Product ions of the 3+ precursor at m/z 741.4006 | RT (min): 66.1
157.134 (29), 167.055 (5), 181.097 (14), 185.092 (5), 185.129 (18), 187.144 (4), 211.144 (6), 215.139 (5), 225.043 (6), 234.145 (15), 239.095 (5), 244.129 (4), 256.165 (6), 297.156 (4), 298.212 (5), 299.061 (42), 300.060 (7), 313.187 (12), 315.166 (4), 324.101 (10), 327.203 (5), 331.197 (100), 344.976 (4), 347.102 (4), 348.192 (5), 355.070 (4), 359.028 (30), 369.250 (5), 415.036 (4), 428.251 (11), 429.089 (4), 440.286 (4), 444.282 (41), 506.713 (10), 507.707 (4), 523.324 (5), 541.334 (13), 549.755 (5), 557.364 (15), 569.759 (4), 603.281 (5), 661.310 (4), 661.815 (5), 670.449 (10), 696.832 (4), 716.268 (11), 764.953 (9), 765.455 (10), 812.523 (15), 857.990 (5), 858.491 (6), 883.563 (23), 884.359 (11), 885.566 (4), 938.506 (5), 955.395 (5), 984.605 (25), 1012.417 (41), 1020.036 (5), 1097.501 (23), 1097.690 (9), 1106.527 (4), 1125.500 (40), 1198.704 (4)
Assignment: ALYC[+57.0215]ADPAAGLITAAALILPSK + a sodium ion in place of a proton (+21.982 Da) (site open) (prob. 90%)
Protein: Metal dependent phosphohydrolase (Cthe_0145, A3DBQ7); Organism: Acetivibrio thermocellus
Ions assigned:
157.134,a2+
185.092,internal PS
185.129,b2+
187.144,internal IT-CO
211.144,internal LP
215.139,internal IT
234.145,y2+
244.129,internal TAA
256.165,internal AAL
297.156,internal PAAG
298.212,internal ALI
313.187,y3-H2O+
315.166,internal TAAA
324.101,internal YC[+57.0215]
327.203,internal AAAL
331.197,y3+
348.192,b3+
369.250,internal AALI
444.282,y4+
523.324,internal PAAGLI
557.364,y5+
670.449,y6+
716.268,b6+
812.523,y8+
857.990,y18++
858.491,y18++ isotope
883.563,y9+
884.359,b8+
955.395,b9+
984.605,y10+
1012.417,b10+
1097.501,a11+
1097.690,y11+
1125.500,b11+

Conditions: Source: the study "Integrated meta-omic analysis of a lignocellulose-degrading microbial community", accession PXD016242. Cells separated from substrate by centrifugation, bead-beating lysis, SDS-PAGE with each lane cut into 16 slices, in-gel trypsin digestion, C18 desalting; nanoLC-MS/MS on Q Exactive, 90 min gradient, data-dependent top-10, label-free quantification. Experimental condition: organism: SEM1b microbial consortium (Ruminiclostridium thermocellum, Coprothermobacter proteolyticus, Methanothermobacter thermautotrophicus and others); material: cells from culture; medium: spruce cellulose medium; time: 13 h. Protease: trypsin. Run on Q Exactive, fragmented with HCD.